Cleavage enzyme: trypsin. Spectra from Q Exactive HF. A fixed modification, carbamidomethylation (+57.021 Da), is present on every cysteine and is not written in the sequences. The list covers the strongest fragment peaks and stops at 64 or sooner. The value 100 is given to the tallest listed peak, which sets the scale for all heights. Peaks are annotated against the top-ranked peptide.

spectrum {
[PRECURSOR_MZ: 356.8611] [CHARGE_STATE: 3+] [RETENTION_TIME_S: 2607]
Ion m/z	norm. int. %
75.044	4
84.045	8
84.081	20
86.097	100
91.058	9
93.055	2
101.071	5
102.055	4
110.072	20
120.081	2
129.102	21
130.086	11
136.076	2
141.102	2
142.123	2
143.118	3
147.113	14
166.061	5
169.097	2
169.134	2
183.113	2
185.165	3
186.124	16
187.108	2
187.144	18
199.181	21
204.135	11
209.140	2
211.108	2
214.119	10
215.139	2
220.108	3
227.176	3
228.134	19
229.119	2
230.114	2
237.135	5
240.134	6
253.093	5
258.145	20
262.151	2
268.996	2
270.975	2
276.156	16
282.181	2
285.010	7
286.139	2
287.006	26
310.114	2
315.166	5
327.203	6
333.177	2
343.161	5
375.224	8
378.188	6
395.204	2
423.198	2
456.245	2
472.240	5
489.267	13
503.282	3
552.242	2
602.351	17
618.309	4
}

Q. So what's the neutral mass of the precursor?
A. By the relation M = (m/z − 1.00728) × 3, M is 1067.561 Da.

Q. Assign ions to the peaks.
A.
147.113	y1 +K
204.135	y2 +G
333.177	y3 +E
503.282	y5 +GL
618.309	y6 +D
378.188	y7 2+ +H
215.139	b2 +TL
129.102	y1-H2O
130.086	y1-NH3
186.124	y2-H2O
187.108	y2-NH3
315.166	y3-H2O
187.144	a2
286.139	int DGL
310.114	int HDG
423.198	int HDGL
84.045	imm E-H2O
84.081	imm K-NH3
86.097	imm L/I
102.055	imm E
110.072	imm H

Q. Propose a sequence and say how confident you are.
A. TLVHDGLEGK - 99%

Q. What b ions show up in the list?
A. b2.

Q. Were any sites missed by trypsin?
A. Missed cleavages: none.